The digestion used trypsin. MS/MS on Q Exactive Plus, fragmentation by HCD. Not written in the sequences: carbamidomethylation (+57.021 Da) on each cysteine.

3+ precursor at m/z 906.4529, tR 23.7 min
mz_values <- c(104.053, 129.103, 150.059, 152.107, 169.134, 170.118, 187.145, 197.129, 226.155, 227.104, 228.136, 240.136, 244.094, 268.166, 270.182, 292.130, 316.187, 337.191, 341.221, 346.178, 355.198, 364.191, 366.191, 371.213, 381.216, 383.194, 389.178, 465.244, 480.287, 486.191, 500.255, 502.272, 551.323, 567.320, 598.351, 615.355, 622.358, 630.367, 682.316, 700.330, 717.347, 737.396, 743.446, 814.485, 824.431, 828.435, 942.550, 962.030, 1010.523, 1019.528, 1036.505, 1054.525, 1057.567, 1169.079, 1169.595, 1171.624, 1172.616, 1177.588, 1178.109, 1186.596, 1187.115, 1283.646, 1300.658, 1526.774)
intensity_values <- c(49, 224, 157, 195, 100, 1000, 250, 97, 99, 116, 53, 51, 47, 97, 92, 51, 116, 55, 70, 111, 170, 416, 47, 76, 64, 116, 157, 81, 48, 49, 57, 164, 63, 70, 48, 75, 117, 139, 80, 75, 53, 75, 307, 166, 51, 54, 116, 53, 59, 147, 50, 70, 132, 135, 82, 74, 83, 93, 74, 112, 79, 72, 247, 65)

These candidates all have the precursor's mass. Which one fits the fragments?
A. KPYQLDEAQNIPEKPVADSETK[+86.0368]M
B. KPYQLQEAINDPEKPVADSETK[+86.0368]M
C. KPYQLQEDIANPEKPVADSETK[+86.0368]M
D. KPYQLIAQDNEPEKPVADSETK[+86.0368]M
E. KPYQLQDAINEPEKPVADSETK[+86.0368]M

D
Counting the matched b and y ions gives 8 for A, 8 for B, 9 for C, 13 for D and 10 for E.

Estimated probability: 0.90
Identified fragments: {"immonium M": 104.053, "y1+": 150.059, "b2+": 226.155, "int. PVA": 268.166, "int. PEK-H2O": 337.191, "y2-H2O+": 346.178, "int. PEK": 355.198, "y2+": 364.191, "b3-H2O+": 371.213, "int. PVAD": 383.194, "y3+": 465.244, "b4-NH3+": 500.255, "int. PYQL": 502.272, "int. PEKPV": 551.323, "int. PYQLI": 615.355, "int. PEKPVA": 622.358, "b5+": 630.367, "b6+": 743.446, "b7+": 814.485, "b8+": 942.550, "b18-NH3++": 1010.523, "b9+": 1057.567, "b21-NH3++": 1169.079, "b10+": 1171.624, "b21++": 1177.588, "b11-NH3+": 1283.646, "b11+": 1300.658, "b13+": 1526.774}